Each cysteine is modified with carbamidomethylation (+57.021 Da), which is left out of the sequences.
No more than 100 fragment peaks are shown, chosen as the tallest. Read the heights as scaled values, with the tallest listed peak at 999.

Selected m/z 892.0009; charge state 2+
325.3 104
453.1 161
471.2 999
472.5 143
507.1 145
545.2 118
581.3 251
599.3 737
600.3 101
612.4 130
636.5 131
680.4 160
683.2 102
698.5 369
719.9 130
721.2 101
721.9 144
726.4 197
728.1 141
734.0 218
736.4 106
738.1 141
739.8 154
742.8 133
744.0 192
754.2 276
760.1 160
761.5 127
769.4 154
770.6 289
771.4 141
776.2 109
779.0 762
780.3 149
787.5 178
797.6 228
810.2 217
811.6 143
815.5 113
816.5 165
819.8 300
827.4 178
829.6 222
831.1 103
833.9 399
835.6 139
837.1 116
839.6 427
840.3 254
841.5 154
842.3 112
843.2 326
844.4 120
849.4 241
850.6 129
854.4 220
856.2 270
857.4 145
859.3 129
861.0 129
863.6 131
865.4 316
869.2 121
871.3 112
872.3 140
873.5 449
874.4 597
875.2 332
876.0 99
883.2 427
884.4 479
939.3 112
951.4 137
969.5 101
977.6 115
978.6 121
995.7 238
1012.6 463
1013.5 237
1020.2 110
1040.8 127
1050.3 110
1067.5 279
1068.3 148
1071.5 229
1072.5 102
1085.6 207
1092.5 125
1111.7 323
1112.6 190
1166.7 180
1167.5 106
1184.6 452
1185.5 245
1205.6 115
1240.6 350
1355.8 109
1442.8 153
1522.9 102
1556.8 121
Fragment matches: 471.2 (y4+) | 599.3 (y5+) | 698.5 (y6+) | 797.6 (y7+) | 884.4 (y8+) | 1012.6 (y9+) | 1111.7 (y10+) | 1240.6 (y11+) | 1355.8 (y12+) | 1442.8 (y13+) | 721.9 (y13++) | 1556.8 (y14+) | 779.0 (y14++) | 835.6 (y15++) | 1184.6 (b11+) | 1522.9 (b14+) | 581.3 (y5-H2O+) | 680.4 (y6-H2O+) | 1067.5 (b10-H2O+) | 883.2 (prec-H2O++) | 600.3 (y5+ M+1) | 1013.5 (y9+ M+1) | 1068.3 (b10-H2O+ M+1) | 1112.6 (y10+ M+1) | 1185.5 (b11+ M+1)
Leading candidate: LINSDEVQSVVKPINK (99%)
Elemental formula: C78H135N21O26; Theoretical neutral mass: 1781.9887 Da; Error: -0.8 ppm; Share of listed intensity explained: 38%; Neutral mass: 1781.987 Da; Residues whose order the peaks leave open: P13-I14, N15-K16

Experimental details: The protein sample was treated with trypsin for digestion. MS/MS fragmentation: CID. Fragments were measured at unit resolution, so match them within 0.5 m/z.